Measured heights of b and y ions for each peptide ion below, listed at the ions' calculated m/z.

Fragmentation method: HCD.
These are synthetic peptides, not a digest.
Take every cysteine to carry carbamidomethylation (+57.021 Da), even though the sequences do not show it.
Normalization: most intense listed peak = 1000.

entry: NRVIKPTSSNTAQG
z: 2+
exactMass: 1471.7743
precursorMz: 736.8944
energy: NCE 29
"Product m/z","int","annotation"
"204.098","272","y2"
"271.151","110","b2"
"275.135","66","y3"
"370.220","87","b3"
"483.304","740","b4"
"549.307","81","b10(2+)"
"599.831","190","b11(2+)"
"611.399","1000","b5"
"635.349","426","b12(2+)"
"699.378","743","b13(2+)"
"862.390","363","y9"
"896.531","83","b8"
"983.563","68","b9"
"990.485","113","y10"
"1097.606","114","b10"
"1198.654","64","b11"
"1202.638","50","y12"
"1269.691","205","b12"

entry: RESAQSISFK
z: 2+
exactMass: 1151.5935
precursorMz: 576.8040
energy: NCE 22
"Product m/z","int","annotation"
"147.113","712","y1"
"294.181","649","y2"
"381.213","1000","y3"
"430.217","260","b8(2+)"
"659.311","167","b6"
"772.395","925","b7"
"859.427","796","b8"
"1006.495","908","b9"

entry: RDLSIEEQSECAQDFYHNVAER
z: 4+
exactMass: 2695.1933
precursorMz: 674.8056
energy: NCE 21
"Product m/z","int","annotation"
"357.693","50","b6(2+)"
"422.214","164","b7(2+)"
"472.251","49","b4"
"486.243","123","b8(2+)"
"503.889","68","y12(3+)"
"529.759","160","b9(2+)"
"575.767","55","y9(2+)"
"575.914","187","y14(3+)"
"585.336","280","b5"
"639.797","130","y10(2+)"
"714.378","317","b6"
"755.331","612","y12(2+)"
"819.852","424","y13(2+)"
"843.421","165","b7"
"863.368","1000","y14(2+)"
"927.397","175","y15(2+)"
"971.479","60","b8"
"991.919","48","y16(2+)"
"1058.511","62","b9"

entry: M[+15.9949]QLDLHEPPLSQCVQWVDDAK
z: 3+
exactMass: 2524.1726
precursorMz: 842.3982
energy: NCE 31
"Product m/z","int","annotation"
"147.113","491","y1"
"218.150","666","y2"
"276.101","669","b2"
"333.177","296","y3"
"389.185","247","b3"
"448.204","863","y4"
"490.729","719","b8(2+)"
"539.255","197","b9(2+)"
"547.272","454","y5"
"639.313","173","b11(2+)"
"668.304","174","y11(2+)"
"733.352","1000","y6"
"754.355","323","b6"
"783.358","220","b13(2+)"
"821.898","565","y14(2+)"
"861.410","605","y7"
"883.398","923","b7"
"960.479","552","y8"
"980.451","240","b8"
"1120.509","523","y9"
"1189.576","233","y20(2+)"
"1248.568","203","y10"
"1335.600","259","y11"
"1642.789","206","y14"

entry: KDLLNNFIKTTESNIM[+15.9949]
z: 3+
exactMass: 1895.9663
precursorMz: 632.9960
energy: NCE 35
"Product m/z","int","annotation"
"166.053","1000","y1"
"244.129","48","b2"
"279.137","178","y2"
"349.695","10","b6(2+)"
"357.213","51","b3"
"393.180","6","y3"
"423.229","8","b7(2+)"
"470.226","4","y8(2+)"
"470.297","41","b4"
"480.212","9","y4"
"584.340","18","b5"
"594.343","12","b10(2+)"
"644.867","10","b11(2+)"
"698.383","41","b6"
"709.388","14","b12(2+)"
"752.904","15","b13(2+)"
"809.925","71","b14(2+)"
"845.452","44","b7"
"866.467","15","b15(2+)"
"939.445","6","y8"
"958.536","65","b8"
"1086.631","9","b9"

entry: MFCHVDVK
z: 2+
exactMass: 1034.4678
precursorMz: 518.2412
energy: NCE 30
"Product m/z","int","annotation"
"147.113","399","y1"
"246.181","1000","y2"
"279.116","116","b2"
"299.171","10","y5(2+)"
"361.208","111","y3"
"379.187","110","y6(2+)"
"395.654","36","b6(2+)"
"439.147","103","b3"
"452.721","238","y7(2+)"
"460.277","111","y4"
"576.206","122","b4"
"597.336","269","y5"
"675.274","133","b5"
"757.366","586","y6"
"790.301","792","b6"
"889.370","85","b7"
"904.435","350","y7"

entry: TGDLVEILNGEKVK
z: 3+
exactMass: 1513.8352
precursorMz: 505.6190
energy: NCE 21
"Product m/z","int","annotation"
"147.113","33","y1"
"159.076","299","b2"
"187.642","9","y3(2+)"
"246.181","11","y2"
"274.103","272","b3"
"280.674","10","y5(2+)"
"337.695","45","y6(2+)"
"374.276","8","y3"
"387.187","103","b4"
"394.237","55","y7(2+)"
"450.779","67","y8(2+)"
"486.256","89","b5"
"503.319","6","y4"
"515.301","339","y9(2+)"
"560.340","47","y5"
"564.835","558","y10(2+)"
"615.298","74","b6"
"621.377","393","y11(2+)"
"674.383","176","y6"
"678.890","1000","y12(2+)"
"684.872","7","b13(2+)"
"707.401","802","y13(2+)"
"728.383","96","b7"
"787.467","54","y7"
"841.467","10","b8"
"900.551","23","y8"
"1029.594","18","y9"

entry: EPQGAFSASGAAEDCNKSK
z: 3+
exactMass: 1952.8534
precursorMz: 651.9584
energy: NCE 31
"Product m/z","int","annotation"
"147.113","106","y1"
"234.145","133","y2"
"440.695","38","y7(2+)"
"476.214","100","y8(2+)"
"511.732","59","y9(2+)"
"540.243","167","y10(2+)"
"583.759","381","y11(2+)"
"619.278","349","y12(2+)"
"630.288","80","b6"
"636.313","143","y5"
"662.794","771","y13(2+)"
"736.328","1000","y14(2+)"
"751.340","259","y6"
"771.846","232","y15(2+)"
"800.357","646","y16(2+)"
"864.386","167","y17(2+)"
"880.383","268","y7"
"951.420","394","y8"
"1022.457","124","y9"
"1074.485","36","b12"
"1079.479","256","y10"
"1166.511","263","y11"
"1237.548","114","y12"
"1324.580","60","y13"

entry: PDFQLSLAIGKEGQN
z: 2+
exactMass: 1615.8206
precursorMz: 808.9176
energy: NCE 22
"Product m/z","int","annotation"
"133.061","54","y1"
"213.087","93","b2"
"261.119","42","y2"
"318.141","76","y3"
"360.155","88","b3"
"447.183","104","y4"
"488.214","292","b4"
"575.278","153","y5"
"601.298","439","b5"
"632.300","1000","y6"
"650.351","37","b12(2+)"
"688.330","196","b6"
"702.878","98","y13(2+)"
"742.891","555","b14(2+)"
"745.384","499","y7"
"801.414","235","b7"
"816.421","679","y8"
"872.451","425","b8"
"929.505","212","y9"
"985.535","441","b9"
"1016.537","479","y10"
"1042.557","68","b10"
"1129.621","188","y11"
"1170.652","65","b11"
"1257.680","38","y12"
"1299.694","79","b12"
"1356.716","33","b13"
"1484.774","24","b14"

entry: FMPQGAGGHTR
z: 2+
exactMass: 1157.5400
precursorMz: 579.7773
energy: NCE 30
"Product m/z","int","annotation"
"175.119","13","y1"
"276.167","6","y2"
"279.116","37","b2"
"328.167","6","y7(2+)"
"376.169","2","b3"
"392.196","40","y8(2+)"
"413.226","3","y3"
"440.723","1000","y9(2+)"
"470.247","8","y4"
"506.243","39","y10(2+)"
"527.268","58","y5"
"561.249","2","b5"
"598.306","29","y6"
"655.327","279","y7"
"783.386","76","y8"
"880.438","319","y9"

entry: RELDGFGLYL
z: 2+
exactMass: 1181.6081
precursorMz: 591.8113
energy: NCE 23
"Product m/z","int","annotation"
"132.102","77","y1"
"295.165","433","y2"
"388.190","27","b7(2+)"
"444.732","111","b8(2+)"
"514.262","17","b4"
"526.264","115","b9(2+)"
"718.352","56","b6"
"775.373","188","b7"
"888.457","1000","b8"
"1051.521","188","b9"

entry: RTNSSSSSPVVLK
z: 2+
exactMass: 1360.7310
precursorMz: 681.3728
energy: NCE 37
"Product m/z","int","annotation"
"147.113","455","y1"
"260.197","417","y2"
"317.151","19","b6(2+)"
"359.265","147","y3"
"404.183","19","b8(2+)"
"452.710","175","b9(2+)"
"459.231","18","b4"
"502.244","71","b10(2+)"
"546.263","39","b5"
"555.386","19","y5"
"633.295","58","b6"
"720.327","64","b7"
"807.359","665","b8"
"904.412","15","b9"
"1003.480","1000","b10"
"1102.549","531","b11"
"1215.633","123","b12"

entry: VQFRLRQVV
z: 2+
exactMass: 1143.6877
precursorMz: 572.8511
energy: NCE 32
"Product m/z","int","annotation"
"118.086","33","y1"
"217.155","35","y2"
"228.134","145","b2"
"375.203","9","b3"
"400.748","144","b6(2+)"
"459.288","42","y7(2+)"
"464.777","84","b7(2+)"
"501.314","27","y4"
"514.312","58","b8(2+)"
"523.317","1000","y8(2+)"
"531.304","30","b4"
"614.398","73","y5"
"644.388","8","b5"
"800.489","16","b6"
"917.568","13","y7"

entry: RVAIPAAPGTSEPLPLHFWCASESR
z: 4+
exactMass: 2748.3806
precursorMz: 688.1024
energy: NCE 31
"Product m/z","int","annotation"
"175.119","44","y1"
"262.151","80","y2"
"269.179","57","b5(2+)"
"304.698","23","b6(2+)"
"327.214","15","b3"
"340.216","13","b7(2+)"
"440.298","190","b4"
"467.777","15","b10(2+)"
"478.226","19","y4"
"533.929","24","y13(3+)"
"549.263","77","y5"
"590.254","97","y9(2+)"
"608.388","361","b6"
"679.425","1000","b7"
"690.995","247","y18(3+)"
"695.322","367","y11(2+)"
"709.293","51","y6"
"714.674","32","y19(3+)"
"751.864","38","y12(2+)"
"800.390","362","y13(2+)"
"833.499","31","b9"
"864.912","39","y14(2+)"
"895.373","103","y7"
"908.428","106","y15(2+)"
"934.547","23","b10"
"958.952","45","y16(2+)"
"987.462","112","y17(2+)"
"1035.989","118","y18(2+)"
"1042.441","126","y8"
"1150.621","23","b12"
"1179.500","62","y9"
"1389.637","85","y11"
"1599.774","16","y13"